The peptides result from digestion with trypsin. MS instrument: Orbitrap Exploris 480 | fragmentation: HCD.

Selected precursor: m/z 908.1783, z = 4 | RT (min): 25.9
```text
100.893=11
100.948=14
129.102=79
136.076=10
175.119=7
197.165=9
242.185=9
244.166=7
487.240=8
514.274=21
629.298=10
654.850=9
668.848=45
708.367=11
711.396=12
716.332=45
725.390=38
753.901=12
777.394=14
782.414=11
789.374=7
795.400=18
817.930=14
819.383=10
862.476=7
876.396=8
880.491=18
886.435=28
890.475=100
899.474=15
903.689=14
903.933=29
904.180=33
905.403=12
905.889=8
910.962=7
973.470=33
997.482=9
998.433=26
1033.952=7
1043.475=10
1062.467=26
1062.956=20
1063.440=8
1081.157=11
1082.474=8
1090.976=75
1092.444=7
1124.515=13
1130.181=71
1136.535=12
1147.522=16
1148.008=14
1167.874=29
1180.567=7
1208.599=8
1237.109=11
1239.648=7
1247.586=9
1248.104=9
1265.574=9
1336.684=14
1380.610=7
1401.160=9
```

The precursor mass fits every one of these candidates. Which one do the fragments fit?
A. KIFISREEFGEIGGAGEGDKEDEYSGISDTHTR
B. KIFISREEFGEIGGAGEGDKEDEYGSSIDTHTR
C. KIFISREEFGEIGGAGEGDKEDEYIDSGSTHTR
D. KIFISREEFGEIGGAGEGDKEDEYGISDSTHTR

Answer: A

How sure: confident
Identified fragments:
175.119: y1
514.274: y4
629.298: y5
716.332: y6
886.435: y8
973.470: y9
487.240: y9++
1136.535: y10
1265.574: y11
1380.610: y12
819.383: y14++
905.403: y16++
998.433: y18++
1033.952: y19++
1062.467: y20++
1090.976: y21++
1147.522: y22++
876.396: y25+++
1043.475: y29+++
1081.157: y30+++
1130.181: y31+++
1167.874: y32+++
242.185: b2
1336.684: b11
668.848: b11++
725.390: b12++
753.901: b13++
782.414: b14++
817.930: b15++
910.962: b17++
1247.586: b23++
1401.160: b26++
1082.474: y21-NH3++
903.689: precursor-H2O++++
903.933: precursor-NH3++++
136.076: imm Y
904.180: precursor-NH3++++ isotope